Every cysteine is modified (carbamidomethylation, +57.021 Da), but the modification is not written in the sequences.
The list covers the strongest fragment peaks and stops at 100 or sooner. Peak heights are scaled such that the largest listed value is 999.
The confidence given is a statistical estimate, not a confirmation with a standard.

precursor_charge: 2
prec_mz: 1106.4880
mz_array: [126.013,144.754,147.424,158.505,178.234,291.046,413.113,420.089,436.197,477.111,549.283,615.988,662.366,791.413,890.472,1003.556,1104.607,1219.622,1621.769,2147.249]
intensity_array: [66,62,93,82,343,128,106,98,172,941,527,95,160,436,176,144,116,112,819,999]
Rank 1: CMEGLGTDEDTLVEILCTR
How sure: 0.90
Close rivals: n/a
Mods: only the fixed ones; Precursor error: -11.0 ppm; Backbone bonds with an ion: 9 of 18; Source protein: Annexin (LOC113501989, A0A7E5WFF1); Precursor neutral mass: 2210.961 Da; Residues the ladder does not order: C1-L5, G6-E9, C17-R19
Explained peaks:
436.20 y3
549.28 y4
662.37 y5
791.41 y6
890.47 y7
1003.56 y8
1104.61 y9
1219.62 y10
1621.77 y14

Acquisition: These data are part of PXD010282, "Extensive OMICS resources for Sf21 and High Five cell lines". The study's record names Spodoptera frugiperda and Trichoplusia ni. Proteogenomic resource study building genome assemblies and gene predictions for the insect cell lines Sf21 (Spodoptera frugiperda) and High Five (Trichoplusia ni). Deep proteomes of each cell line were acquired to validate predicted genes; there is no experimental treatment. Recorded for this sample: strain: High Five; material: cells; extract: tryptic peptides, high pH reversed-phase prefractionated; method: MaxQuant Andromeda peak list, HCD FTMS. Proteolytic enzyme: trypsin. Peaks come from MaxQuant's processed lists, in which most multiply charged fragments are given as 1+.